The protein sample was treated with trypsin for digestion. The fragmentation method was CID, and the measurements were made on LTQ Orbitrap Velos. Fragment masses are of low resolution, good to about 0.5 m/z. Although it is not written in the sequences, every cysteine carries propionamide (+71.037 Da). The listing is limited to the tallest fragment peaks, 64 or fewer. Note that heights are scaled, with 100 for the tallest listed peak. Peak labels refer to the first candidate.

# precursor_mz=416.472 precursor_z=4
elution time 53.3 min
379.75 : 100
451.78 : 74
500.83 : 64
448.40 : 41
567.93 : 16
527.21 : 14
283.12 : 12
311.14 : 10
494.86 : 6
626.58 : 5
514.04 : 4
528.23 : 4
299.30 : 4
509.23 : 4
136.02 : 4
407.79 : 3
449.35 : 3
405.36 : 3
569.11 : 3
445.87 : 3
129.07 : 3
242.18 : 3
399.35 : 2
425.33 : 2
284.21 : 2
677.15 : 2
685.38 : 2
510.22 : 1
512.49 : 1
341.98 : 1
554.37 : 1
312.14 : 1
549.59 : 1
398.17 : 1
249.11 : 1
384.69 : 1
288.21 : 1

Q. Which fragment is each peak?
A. 448.40 -> y7++ | 299.30 -> y7+++ | 379.75 -> y9+++ | 626.58 -> y10++ | 451.78 -> y11+++ | 500.83 -> y12+++ | 311.14 -> b2 | 527.21 -> b4 | 509.23 -> b4-H2O | 283.12 -> a2 | 510.22 -> b4-H2O isotope | 528.23 -> b4 isotope

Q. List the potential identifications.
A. YFTDLKPIMEHIR
Confidence: confident, 99%

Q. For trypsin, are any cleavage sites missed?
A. Missed cleavages: none.

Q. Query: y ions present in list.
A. y7, y9, y10, y11 and y12.